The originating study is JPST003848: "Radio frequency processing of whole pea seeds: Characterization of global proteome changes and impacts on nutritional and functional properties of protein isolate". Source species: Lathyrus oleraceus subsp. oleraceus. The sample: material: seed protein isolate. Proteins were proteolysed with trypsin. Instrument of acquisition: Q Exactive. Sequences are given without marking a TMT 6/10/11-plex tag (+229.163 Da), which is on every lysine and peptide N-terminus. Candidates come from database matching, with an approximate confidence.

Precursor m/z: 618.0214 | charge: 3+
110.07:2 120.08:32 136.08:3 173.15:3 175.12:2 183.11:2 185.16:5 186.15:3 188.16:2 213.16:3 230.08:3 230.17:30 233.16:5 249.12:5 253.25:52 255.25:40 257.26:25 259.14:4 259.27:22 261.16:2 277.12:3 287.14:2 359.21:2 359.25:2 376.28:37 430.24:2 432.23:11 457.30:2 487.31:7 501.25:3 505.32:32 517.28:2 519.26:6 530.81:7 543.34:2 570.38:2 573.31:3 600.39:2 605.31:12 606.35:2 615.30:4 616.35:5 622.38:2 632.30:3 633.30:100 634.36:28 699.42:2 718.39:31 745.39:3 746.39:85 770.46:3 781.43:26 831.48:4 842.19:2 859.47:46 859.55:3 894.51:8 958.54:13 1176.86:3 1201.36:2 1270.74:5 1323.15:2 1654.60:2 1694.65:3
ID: SDSNILVLFEEK - confident, 99%
Modified residues: only the fixed ones
Formula: C78[13C]8H140N16[15N]2O26
Share of listed intensity explained: 71%
Organism: Pisum sativum
Neutral mass: 1851.042 Da
Order not fixed by the main ion series: S1-D2
Matched peaks: Imm-F = 120.08, internal LV-CO = 185.16, internal LV = 213.16, tag ion = 230.17, internal LF-CO = 233.16, internal FE-CO = 249.12, internal LF = 261.16, internal FE = 277.12, y1-NH3 = 359.25, y1 = 376.28, b2 = 432.23, y2-H2O = 487.31, b3-H2O = 501.25, y2 = 505.32, b3 = 519.26, a4 = 605.31, b4-H2O = 615.30, y3-H2O = 616.35, b4 = 633.30, y3 = 634.36, a5 = 718.39, b5 = 746.39, y4 = 781.43, a6 = 831.48, b6 = 859.47, y5 = 894.51, b7 = 958.54